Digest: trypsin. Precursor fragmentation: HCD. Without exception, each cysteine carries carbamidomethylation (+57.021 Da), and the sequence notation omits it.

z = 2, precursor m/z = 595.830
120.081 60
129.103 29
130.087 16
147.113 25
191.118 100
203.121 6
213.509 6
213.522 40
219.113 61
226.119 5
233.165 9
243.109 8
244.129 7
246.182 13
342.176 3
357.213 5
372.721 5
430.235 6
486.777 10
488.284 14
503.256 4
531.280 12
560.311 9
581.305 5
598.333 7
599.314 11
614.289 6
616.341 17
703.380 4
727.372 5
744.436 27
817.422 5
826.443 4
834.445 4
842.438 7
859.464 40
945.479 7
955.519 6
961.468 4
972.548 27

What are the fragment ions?
F immonium = 120.081, y1-H2O+ = 129.103, y1-NH3+ = 130.087, y1+ = 147.113, a2+ = 191.118, b2+ = 219.113, internal QN = 243.109, internal DK = 244.129, y2+ = 246.182, internal NQV = 342.176, y3-NH3+ = 357.213, y6++ = 372.721, y7++ = 430.235, y8++ = 486.777, y4+ = 488.284, y9++ = 560.311, y5-NH3+ = 599.314, y5+ = 616.341, b6+ = 703.380, y6+ = 744.436, b7+ = 817.422, y7-NH3+ = 842.438, y7+ = 859.464, b8+ = 945.479, y8-NH3+ = 955.519, y8+ = 972.548

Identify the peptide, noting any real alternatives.
AFLDKQNQVK, firm, 99%

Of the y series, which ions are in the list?
y1, y2, y4, y5, y6, y7, y8 and y9.

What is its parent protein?
Integrin alpha-4 (ITGA4, P13612, Homo sapiens), residues 237 to 246.